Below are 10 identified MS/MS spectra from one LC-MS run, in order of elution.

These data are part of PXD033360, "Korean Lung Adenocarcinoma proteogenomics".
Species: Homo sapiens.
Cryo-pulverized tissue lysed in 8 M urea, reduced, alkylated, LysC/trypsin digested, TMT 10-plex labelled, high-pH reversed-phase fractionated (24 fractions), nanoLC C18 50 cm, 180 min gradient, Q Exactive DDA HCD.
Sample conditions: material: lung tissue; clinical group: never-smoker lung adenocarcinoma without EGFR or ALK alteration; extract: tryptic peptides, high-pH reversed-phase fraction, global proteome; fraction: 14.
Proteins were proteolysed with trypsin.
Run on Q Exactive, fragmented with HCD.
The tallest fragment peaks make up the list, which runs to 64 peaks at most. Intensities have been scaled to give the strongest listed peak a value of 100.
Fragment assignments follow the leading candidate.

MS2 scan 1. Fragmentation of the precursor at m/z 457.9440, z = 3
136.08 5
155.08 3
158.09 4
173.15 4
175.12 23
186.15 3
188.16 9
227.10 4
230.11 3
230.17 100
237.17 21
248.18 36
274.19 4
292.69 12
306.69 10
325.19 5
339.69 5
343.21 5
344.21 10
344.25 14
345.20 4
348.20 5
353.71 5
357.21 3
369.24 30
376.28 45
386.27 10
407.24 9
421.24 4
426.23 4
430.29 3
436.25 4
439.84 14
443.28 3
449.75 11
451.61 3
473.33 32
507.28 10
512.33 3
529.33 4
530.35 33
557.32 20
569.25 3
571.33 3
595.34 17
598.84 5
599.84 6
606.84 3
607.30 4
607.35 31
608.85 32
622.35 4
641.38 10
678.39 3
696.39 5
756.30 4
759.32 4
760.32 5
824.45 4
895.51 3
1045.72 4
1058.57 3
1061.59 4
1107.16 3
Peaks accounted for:
  376.28 y1 +K(+229.16)
  473.33 y2 +P
  237.17 y2++
  530.35 y3 +G
  386.27 b1 +(+229.16)-R
  306.69 b3++ +PE
  357.21 b4++ +T
  421.24 b5++ +Q
  449.75 b6++ +G
  641.38 y4-NH3
  595.34 b3-NH3
  696.39 b4-NH3
  348.20 b4-H2O++
  824.45 b5-NH3
  451.61 precursor-H2O+++
  230.17 intact tag
Shortlist:
1. (+229.16)-RPETQGPK(+229.16) isolated at M+1	near certain, 99%
Formula: C54[13C]8H105N15[15N]2O17 | Calculated monoisotopic mass: 1369.8083 Da | Bonds covered: 6 of 7 | Protein: Matrix metalloproteinase-28 (MMP28, Q9H239) | Species: Homo sapiens | Precursor neutral mass: 1370.810 Da (M+1 peak)

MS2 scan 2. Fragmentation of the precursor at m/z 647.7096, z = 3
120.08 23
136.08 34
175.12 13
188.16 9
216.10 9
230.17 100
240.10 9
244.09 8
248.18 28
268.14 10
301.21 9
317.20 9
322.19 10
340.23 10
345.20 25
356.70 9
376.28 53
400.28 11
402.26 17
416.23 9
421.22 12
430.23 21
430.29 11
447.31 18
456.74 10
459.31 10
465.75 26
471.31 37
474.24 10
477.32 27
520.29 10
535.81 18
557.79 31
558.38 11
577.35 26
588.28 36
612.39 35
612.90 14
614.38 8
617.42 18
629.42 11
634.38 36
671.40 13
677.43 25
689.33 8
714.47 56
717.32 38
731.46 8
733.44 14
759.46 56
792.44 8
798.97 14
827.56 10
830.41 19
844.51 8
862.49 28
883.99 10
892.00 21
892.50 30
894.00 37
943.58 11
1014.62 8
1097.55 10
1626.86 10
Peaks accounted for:
  376.28 y1 +K(+229.16)
  447.31 y2 +A
  617.42 y4 +GL
  714.47 y5 +P
  827.56 y6 +L
  612.90 y9++ +IQR
  677.43 y10++ +E
  798.97 y12++ +QD
  345.20 b1 +(+229.16)-D
  588.28 b3 +QD
  717.32 b4 +E
  830.41 b5 +I
  557.79 b7++ +QR
  430.29 y2-NH3
  1097.55 b7-NH3
  317.20 a1
  689.33 a4
  230.17 intact tag
Shortlist:
1. (+229.16)-DQDEIQRLPGLAK(+229.16)	near certain, 99%
Formula: C79[13C]8H147N21[15N]2O26 | Calculated monoisotopic mass: 1940.1097 Da | Bonds covered: 9 of 12 | Protein: Lysosomal protective protein (CTSA, P10619) | Species: Homo sapiens | Precursor neutral mass: 1940.107 Da

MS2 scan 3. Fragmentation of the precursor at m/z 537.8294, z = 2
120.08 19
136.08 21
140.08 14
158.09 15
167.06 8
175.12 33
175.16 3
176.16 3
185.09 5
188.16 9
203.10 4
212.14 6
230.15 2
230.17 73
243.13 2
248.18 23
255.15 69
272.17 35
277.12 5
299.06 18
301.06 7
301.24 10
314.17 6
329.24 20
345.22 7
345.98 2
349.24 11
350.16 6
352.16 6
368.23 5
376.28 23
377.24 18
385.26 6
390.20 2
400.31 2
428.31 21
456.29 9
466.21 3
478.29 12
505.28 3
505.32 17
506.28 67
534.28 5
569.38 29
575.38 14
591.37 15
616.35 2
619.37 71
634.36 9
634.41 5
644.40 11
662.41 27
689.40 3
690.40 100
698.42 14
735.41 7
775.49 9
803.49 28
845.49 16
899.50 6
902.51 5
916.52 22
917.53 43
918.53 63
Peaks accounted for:
  175.12 y1 +R
  272.17 y2 +P
  385.26 y3 +L
  456.29 y4 +A
  569.38 y5 +I
  698.42 y6 +E
  377.24 b1 +(+229.16)-F
  506.28 b2 +E
  619.37 b3 +I
  690.40 b4 +A
  803.49 b5 +L
  158.09 y1-NH3
  255.15 y2-NH3
  368.23 y3-NH3
  349.24 a1
  478.29 a2
  591.37 a3
  662.41 a4
  775.49 a5
  243.13 int(EI)
  314.17 int(EIA)
  120.08 Imm-F
  230.17 intact tag
Shortlist:
1. (+229.16)-FEIALPR	near certain, 99%
Formula: C48[13C]4H84N11[15N]O12 | Calculated monoisotopic mass: 1073.6436 Da | Bonds covered: 6 of 6 | Protein: CUB domain-containing protein 1 (CDCP1, Q9H5V8) | Species: Homo sapiens | Precursor neutral mass: 1073.644 Da

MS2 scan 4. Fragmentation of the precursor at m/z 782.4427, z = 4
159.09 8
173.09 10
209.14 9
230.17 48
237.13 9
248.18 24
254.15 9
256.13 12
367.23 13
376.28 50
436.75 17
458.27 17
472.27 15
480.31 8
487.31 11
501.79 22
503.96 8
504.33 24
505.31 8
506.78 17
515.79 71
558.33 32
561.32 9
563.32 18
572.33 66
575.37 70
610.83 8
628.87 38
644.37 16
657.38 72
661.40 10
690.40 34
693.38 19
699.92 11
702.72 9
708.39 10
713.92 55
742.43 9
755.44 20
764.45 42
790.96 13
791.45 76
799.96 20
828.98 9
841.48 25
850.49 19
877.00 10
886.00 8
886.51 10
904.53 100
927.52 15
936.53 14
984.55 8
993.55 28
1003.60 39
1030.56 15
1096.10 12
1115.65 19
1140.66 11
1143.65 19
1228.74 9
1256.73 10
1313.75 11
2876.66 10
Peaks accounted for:
  376.28 y1 +K(+229.16)
  504.33 y2 +Q
  575.37 y3 +A
  690.40 y4 +D
  791.45 y5 +T
  904.53 y6 +L
  1003.60 y7 +V
  1140.66 y8 +H
  661.40 b3 +(+229.16)-RQF
  436.75 b5++ +PN
  472.27 b6++ +A
  1030.56 b7 +S
  515.79 b7++
  1143.65 b8 +L
  572.33 b8++
  1256.73 b9 +I
  628.87 b9++
  1313.75 b10 +G
  657.38 b10++
  713.92 b11++ +L
  764.45 b12++ +T
  799.96 b13++ +A
  850.49 b14++ +T
  886.00 b15++ +A
  936.53 b16++ +T
  993.55 b17++ +N
  708.39 b18+++ +H
  487.31 y2-NH3
  886.51 y6-H2O
  644.37 b3-NH3
  506.78 b7-H2O++
  563.32 b8-H2O++
  755.44 b12-H2O++
  790.96 b13-H2O++
  841.48 b14-H2O++
  877.00 b15-H2O++
  927.52 b16-H2O++
  984.55 b17-H2O++
  1115.65 a8
  1228.74 a9
  173.09 int(TA)
  209.14 int(HV-CO)
  237.13 int(HV)
  230.17 intact tag
Shortlist:
1. (+229.16)-RQFPNASLIGLTATATNHVLTDAQK(+229.16) isolated at M+1	near certain, 99%
Formula: C132[13C]8H231N37[15N]2O41 | Calculated monoisotopic mass: 3124.7399 Da | Bonds covered: 21 of 24 | Protein: ATP-dependent DNA helicase Q1 (RECQL, P46063) | Species: Homo sapiens | Precursor neutral mass: 3125.742 Da (M+1 peak)

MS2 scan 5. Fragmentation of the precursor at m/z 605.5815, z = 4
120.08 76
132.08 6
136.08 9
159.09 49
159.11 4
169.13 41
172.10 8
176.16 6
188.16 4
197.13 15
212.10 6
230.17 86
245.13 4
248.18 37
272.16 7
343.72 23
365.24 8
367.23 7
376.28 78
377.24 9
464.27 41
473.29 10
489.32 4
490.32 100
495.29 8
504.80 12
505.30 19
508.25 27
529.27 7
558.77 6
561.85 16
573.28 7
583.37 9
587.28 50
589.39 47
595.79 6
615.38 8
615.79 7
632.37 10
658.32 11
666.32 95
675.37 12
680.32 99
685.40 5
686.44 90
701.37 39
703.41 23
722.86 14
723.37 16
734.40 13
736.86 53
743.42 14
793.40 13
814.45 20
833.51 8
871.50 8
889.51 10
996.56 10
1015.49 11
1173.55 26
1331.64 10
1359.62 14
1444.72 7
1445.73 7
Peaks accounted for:
  376.28 y1 +K(+229.16)
  490.32 y2 +N
  589.39 y3 +V
  686.44 y4 +P
  343.72 y4++
  833.51 y5 +F
  1015.49 b6
  508.25 b6++
  558.77 b7++ +T
  1173.55 b8 +G
  587.28 b8++
  1359.62 b9 +W
  680.32 b9++
  736.86 b10++ +L
  793.40 b11++ +L
  473.29 y2-NH3
  529.27 b2-NH3
  1331.64 a9
  169.13 int(PV-CO)
  197.13 int(PV)
  245.13 int(FP)
  120.08 Imm-F
  159.09 Imm-W
  230.17 intact tag
Shortlist:
1. (+229.16)-C(+57.02)RPQEDTGWLLFPVNK(+229.16) isolated at M+1	near certain, 99%
Formula: C104[13C]8H174N26[15N]2O29S | Calculated monoisotopic mass: 2417.2931 Da | Bonds covered: 10 of 15 | Protein: Epiplakin (EPPK1, P58107) | Species: Homo sapiens | Precursor neutral mass: 2418.297 Da (M+1 peak)

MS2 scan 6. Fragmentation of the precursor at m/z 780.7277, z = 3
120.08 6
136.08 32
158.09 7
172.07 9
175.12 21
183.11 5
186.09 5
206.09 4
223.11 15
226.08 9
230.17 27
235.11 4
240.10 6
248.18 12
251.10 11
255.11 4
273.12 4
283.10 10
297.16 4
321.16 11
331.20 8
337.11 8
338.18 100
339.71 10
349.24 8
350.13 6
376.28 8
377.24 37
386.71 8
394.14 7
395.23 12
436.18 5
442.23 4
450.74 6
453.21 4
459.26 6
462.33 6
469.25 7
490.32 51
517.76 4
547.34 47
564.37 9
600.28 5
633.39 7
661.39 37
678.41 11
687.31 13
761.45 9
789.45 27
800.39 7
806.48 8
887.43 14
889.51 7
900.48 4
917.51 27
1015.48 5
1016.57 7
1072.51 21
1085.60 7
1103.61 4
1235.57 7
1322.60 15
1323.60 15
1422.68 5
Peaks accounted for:
  175.12 y1 +R
  338.18 y2 +Y
  453.21 y3 +D
  600.28 y4 +F
  687.31 y5 +S
  800.39 y6 +L
  887.43 y7 +S
  1015.48 y8 +Q
  1072.51 y9 +G
  1235.57 y10 +Y
  1322.60 y11 +S
  377.24 b1 +(+229.16)-F
  490.32 b2 +L
  547.34 b3 +G
  661.39 b4 +N
  789.45 b5 +Q
  917.51 b6 +Q
  1016.57 b7 +V
  1103.61 b8 +S
  158.09 y1-NH3
  321.16 y2-NH3
  436.18 y3-NH3
  900.48 b6-NH3
  1085.60 b8-H2O
  349.24 a1
  462.33 a2
  633.39 a4
  761.45 a5
  889.51 a6
  172.07 int(GN)
  186.09 int(GQ)
  223.11 int(SY-CO)
  235.11 int(SF)
  251.10 int(SY)
  255.11 int(GQS-H2O)
  273.12 int(GQS)
  350.13 int(SFD)
  120.08 Imm-F
  136.08 Imm-Y
  230.17 intact tag
  1323.60 y11 iso1
Shortlist:
1. (+229.16)-FLGNQQVSYGQSLSFDYR isolated at M+2	near certain, 99%
Formula: C103[13C]4H157N26[15N]O32 | Calculated monoisotopic mass: 2337.1593 Da | Bonds covered: 17 of 17 | Protein: Laminin subunit gamma-2 (LAMC2, Q13753) | Species: Homo sapiens | Precursor neutral mass: 2339.161 Da (M+2 peak)

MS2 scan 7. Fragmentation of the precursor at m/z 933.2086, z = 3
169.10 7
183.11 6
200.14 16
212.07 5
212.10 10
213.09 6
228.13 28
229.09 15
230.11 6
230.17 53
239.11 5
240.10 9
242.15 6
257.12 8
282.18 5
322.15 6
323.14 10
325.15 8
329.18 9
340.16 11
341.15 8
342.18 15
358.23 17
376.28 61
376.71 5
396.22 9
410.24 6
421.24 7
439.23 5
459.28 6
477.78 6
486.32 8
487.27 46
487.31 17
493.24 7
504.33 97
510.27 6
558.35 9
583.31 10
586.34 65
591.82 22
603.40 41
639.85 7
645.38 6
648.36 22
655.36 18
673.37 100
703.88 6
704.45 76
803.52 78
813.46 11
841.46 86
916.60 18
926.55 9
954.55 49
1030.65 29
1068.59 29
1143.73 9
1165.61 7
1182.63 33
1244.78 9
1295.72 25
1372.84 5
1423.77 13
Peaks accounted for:
  376.28 y1 +K(+229.16)
  504.33 y2 +Q
  603.40 y3 +V
  704.45 y4 +T
  803.52 y5 +V
  916.60 y6 +I
  1030.65 y7 +N
  1143.73 y8 +L
  1244.78 y9 +T
  1372.84 y10 +Q
  358.23 b1 +(+229.16)-Q
  487.27 b2 +E
  586.34 b3 +V
  673.37 b4 +S
  841.46 b6 +PA
  954.55 b7 +L
  1068.59 b8 +N
  1182.63 b9 +N
  1295.72 b10 +L
  1423.77 b11 +Q
  486.32 y2-H2O
  487.31 y2-NH3
  655.36 b4-H2O
  1165.61 b9-NH3
  459.28 a2
  558.35 a3
  645.38 a4
  813.46 a6
  926.55 a7
  169.10 int(PA)
  200.14 int(LN-CO)
  212.10 int(QT-H2O)
  228.13 int(LN)
  229.09 int(NN)
  230.11 int(QT)
  242.15 int(LQ)
  257.12 int(QQ)
  282.18 int(PAL)
  329.18 int(TLN)
  342.18 int(LNN)
  396.22 int(PALN)
  510.27 int(PALNN)
  230.17 intact tag
Shortlist:
1. (+229.16)-QEVSPALNNLQQTLNIVTVQK(+229.16) isolated at M+2	near certain, 99%
Formula: C117[13C]8H213N31[15N]2O38 | Calculated monoisotopic mass: 2794.5958 Da | Bonds covered: 19 of 20 | Protein: Laminin subunit alpha-3 (LAMA3, Q16787) | Species: Homo sapiens | Precursor neutral mass: 2796.604 Da (M+2 peak)

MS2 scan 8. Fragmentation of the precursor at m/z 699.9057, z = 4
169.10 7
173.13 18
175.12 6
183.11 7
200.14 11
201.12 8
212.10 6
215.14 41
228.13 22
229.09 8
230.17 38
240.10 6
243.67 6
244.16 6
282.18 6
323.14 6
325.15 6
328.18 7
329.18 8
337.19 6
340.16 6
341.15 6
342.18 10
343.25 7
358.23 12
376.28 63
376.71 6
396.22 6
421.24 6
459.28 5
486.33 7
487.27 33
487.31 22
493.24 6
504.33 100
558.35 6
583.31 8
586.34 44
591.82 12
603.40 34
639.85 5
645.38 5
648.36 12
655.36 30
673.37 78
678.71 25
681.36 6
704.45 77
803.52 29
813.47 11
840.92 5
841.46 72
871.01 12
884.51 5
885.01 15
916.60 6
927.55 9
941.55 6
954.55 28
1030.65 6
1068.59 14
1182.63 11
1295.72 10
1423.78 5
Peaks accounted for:
  376.28 y1 +K(+229.16)
  504.33 y2 +Q
  603.40 y3 +V
  704.45 y4 +T
  803.52 y5 +V
  916.60 y6 +I
  1030.65 y7 +N
  358.23 b1 +(+229.16)-Q
  487.27 b2 +E
  586.34 b3 +V
  673.37 b4 +S
  841.46 b6 +PA
  954.55 b7 +L
  1068.59 b8 +N
  1182.63 b9 +N
  1295.72 b10 +L
  1423.78 b11 +Q
  486.33 y2-H2O
  487.31 y2-NH3
  244.16 y2-NH3++
  655.36 b4-H2O
  459.28 a2
  558.35 a3
  645.38 a4
  813.47 a6
  169.10 int(PA)
  173.13 int(VT-CO)
  183.11 int(VT-H2O)
  200.14 int(LN-CO)
  201.12 int(VT)
  215.14 int(TL)
  228.13 int(LN)
  229.09 int(NN)
  282.18 int(PAL)
  329.18 int(TLN)
  342.18 int(LNN)
  396.22 int(PALN)
  230.17 intact tag
Shortlist:
1. (+229.16)-QEVSPALNNLQQTLNIVTVQK(+229.16) isolated at M+1	near certain, 98%
Formula: C117[13C]8H213N31[15N]2O38 | Calculated monoisotopic mass: 2794.5958 Da | Bonds covered: 17 of 20 | Protein: Laminin subunit alpha-3 (LAMA3, Q16787) | Species: Homo sapiens | Precursor neutral mass: 2795.594 Da (M+1 peak)

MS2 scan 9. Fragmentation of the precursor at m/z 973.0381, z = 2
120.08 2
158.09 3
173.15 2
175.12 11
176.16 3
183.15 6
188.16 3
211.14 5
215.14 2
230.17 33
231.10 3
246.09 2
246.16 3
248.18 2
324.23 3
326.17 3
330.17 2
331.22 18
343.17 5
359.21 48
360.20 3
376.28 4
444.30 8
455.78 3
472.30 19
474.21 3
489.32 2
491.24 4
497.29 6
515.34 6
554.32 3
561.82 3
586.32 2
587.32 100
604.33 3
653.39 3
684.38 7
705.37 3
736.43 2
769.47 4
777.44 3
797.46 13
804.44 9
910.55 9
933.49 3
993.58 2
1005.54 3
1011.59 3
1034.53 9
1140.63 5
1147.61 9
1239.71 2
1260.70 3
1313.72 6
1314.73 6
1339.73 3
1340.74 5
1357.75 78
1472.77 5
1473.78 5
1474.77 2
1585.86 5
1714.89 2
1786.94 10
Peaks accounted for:
  175.12 y1 +R
  246.16 y2 +A
  360.20 y3 +N
  491.24 y4 +M
  604.33 y5 +L
  705.37 y6 +T
  804.44 y7 +V
  933.49 y8 +E
  1034.53 y9 +T
  1147.61 y10 +L
  1260.70 y11 +I
  1357.75 y12 +P
  1472.77 y13 +D
  1585.86 y14 +L
  359.21 b1 +(+229.16)-E
  472.30 b2 +L
  587.32 b3 +D
  684.38 b4 +P
  797.46 b5 +I
  910.55 b6 +L
  1011.59 b7 +T
  1140.63 b8 +E
  1239.71 b9 +V
  1340.74 b10 +T
  158.09 y1-NH3
  343.17 y3-NH3
  474.21 y4-NH3
  1339.73 y12-H2O
  993.58 b7-H2O
  331.22 a1
  444.30 a2
  769.47 a5
  183.15 int(PI-CO)
  211.14 int(PI)
  215.14 int(LT)
  231.10 int(TE)
  246.09 int(MN)
  324.23 int(PIL)
  326.17 int(LDP)
  330.17 int(TEV)
  554.32 int(PILTE)
  653.39 int(PILTEV)
  230.17 intact tag
  1473.78 y13 iso1
Shortlist:
1. (+229.16)-ELDPILTEVTLMNAR isolated at M+1	near certain, 99%
Formula: C82[13C]4H147N20[15N]O27S | Calculated monoisotopic mass: 1943.0601 Da | Bonds covered: 14 of 14 | Protein: Conserved oligomeric Golgi complex subunit 4 (COG4, Q9H9E3) | Species: Homo sapiens | Precursor neutral mass: 1944.062 Da (M+1 peak)

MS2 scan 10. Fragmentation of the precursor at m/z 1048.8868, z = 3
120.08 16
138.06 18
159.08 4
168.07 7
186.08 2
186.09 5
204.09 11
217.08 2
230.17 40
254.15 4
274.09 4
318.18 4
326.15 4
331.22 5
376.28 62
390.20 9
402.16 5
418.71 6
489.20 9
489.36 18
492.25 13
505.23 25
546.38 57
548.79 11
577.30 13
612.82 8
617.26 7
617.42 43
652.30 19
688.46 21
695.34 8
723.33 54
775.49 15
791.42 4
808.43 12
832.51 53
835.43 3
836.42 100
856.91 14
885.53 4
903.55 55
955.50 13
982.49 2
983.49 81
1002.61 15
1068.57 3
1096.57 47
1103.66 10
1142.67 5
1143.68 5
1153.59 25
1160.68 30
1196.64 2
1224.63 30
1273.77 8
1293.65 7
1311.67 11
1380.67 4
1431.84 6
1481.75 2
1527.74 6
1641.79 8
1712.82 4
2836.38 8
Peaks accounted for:
  376.28 y1 +K(+229.16)
  489.36 y2 +L
  546.38 y3 +G
  617.42 y4 +A
  688.46 y5 +A
  775.49 y6 +S
  832.51 y7 +G
  903.55 y8 +A
  1002.61 y9 +V
  1103.66 y10 +T
  1160.68 y11 +G
  1273.77 y12 +L
  1431.84 y14 +GT
  390.20 b1 +(+229.16)-C(+57.02)
  505.23 b2 +D
  652.30 b3 +F
  723.33 b4 +A
  836.42 b5 +L
  983.49 b6 +F
  1096.57 b7 +L
  1153.59 b8 +G
  1224.63 b9 +A
  1311.67 b10 +S
  1527.74 b12 +SE
  1641.79 b13 +N
  1712.82 b14 +A
  885.53 y8-H2O
  1142.67 y11-H2O
  1293.65 b10-H2O
  1380.67 b11-H2O
  695.34 a4
  808.43 a5
  955.50 a6
  1068.57 a7
  1196.64 a9
  159.08 int(AS)
  186.09 int(NA)
  217.08 int(SE)
  318.18 int(FLG)
  402.16 int(SENA)
  120.08 Imm-F
  230.17 intact tag
  1143.68 y11-H2O iso1
Shortlist:
1. (+229.16)-C(+57.02)DFALFLGASSENAGTLGTVAGSAAGLK(+229.16) isolated at M+1	near certain, 99%
Formula: C132[13C]8H225N33[15N]2O44S | Calculated monoisotopic mass: 3142.6374 Da | Bonds covered: 25 of 27 | Protein: Multifunctional protein CAD (CAD, P27708) | Species: Homo sapiens | Precursor neutral mass: 3143.639 Da (M+1 peak)